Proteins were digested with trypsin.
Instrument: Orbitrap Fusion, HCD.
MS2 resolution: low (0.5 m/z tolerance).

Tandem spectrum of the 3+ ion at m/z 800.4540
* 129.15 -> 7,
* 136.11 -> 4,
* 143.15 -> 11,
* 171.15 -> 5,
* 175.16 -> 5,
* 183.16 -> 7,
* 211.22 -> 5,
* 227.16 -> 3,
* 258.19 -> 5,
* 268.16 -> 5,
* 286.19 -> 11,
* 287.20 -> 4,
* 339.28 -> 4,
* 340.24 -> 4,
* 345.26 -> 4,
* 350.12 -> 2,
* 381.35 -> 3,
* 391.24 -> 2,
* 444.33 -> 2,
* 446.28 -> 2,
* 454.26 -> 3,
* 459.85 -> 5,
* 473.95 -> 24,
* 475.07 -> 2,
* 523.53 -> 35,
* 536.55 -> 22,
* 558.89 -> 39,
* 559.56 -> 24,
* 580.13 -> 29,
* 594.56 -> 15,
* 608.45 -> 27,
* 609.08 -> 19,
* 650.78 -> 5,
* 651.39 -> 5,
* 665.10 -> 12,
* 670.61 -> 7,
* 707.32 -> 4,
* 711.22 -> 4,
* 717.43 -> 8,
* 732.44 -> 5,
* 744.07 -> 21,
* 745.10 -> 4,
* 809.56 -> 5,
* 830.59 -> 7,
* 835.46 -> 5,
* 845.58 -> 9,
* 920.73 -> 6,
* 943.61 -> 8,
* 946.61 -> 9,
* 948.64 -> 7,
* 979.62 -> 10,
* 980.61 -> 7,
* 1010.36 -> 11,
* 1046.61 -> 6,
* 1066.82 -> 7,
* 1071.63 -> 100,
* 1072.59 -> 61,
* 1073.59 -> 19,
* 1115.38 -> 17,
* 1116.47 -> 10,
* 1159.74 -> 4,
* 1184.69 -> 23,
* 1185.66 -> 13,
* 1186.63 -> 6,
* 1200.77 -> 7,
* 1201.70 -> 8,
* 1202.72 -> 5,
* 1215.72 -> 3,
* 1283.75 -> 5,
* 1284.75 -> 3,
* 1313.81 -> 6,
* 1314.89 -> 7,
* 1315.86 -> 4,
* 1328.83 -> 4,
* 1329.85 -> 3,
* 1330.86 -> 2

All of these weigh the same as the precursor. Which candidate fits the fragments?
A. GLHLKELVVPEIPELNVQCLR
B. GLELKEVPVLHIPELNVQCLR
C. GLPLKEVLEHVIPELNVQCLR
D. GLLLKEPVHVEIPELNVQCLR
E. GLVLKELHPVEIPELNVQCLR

Pick C, GLPLKEVLEHVIPELNVQCLR. Ion types: b and y; matched: 17 for A, 15 for B, 22 for C, 15 for D and 15 for E.

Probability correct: 99%
Annotation:
1071.63  y9
1072.59  y9 M+1
558.89  b10^2+
608.45  b11^2+
1184.69  y10
536.55  y9^2+
744.07  y19^3+
1115.38  y19^2+
1185.66  y10 M+1
665.10  b12^2+
1010.36  y17^2+
143.15  a2
979.62  b9
845.58  y7
980.61  b9 M+1
1066.82  y18^2+
1283.75  y11
171.15  b2
732.44  y6
268.16  b3
175.16  y1
1328.83  b12
1329.85  b12 M+1
1215.72  b11
1284.75  y11 M+1
381.35  b4
391.24  y3